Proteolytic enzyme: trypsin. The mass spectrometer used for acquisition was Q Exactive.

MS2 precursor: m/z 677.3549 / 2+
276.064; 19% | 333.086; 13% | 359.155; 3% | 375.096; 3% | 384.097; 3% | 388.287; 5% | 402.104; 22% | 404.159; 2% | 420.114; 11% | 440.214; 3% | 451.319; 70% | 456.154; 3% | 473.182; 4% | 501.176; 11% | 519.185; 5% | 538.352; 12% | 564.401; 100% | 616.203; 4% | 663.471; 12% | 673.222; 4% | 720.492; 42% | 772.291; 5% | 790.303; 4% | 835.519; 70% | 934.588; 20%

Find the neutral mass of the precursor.
Subtract 1.00728 from the m/z and multiply the result by 2: 1352.695 Da.

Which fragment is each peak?
ion	m/z
y1	451.319
y2	564.401
y3	663.471
y4	720.492
y5	835.519
y6	934.588
b2	276.064
b3	333.086
b4	420.114
b5	519.185
b8	790.303
b4-H2O	402.104
b5-H2O	501.176
b6-H2O	616.203
b7-H2O	673.222
b8-H2O	772.291
int GSVD	359.155
int C(cam)GSV	404.159

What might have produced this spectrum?
#1 DC(cam)GSVDGVIK(tmtpro) [99%]

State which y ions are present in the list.
y1, y2, y3, y4, y5 and y6.

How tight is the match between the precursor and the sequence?
Calculation gives m/z 677.3538, hence an error of +1.6 ppm.

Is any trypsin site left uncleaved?
None.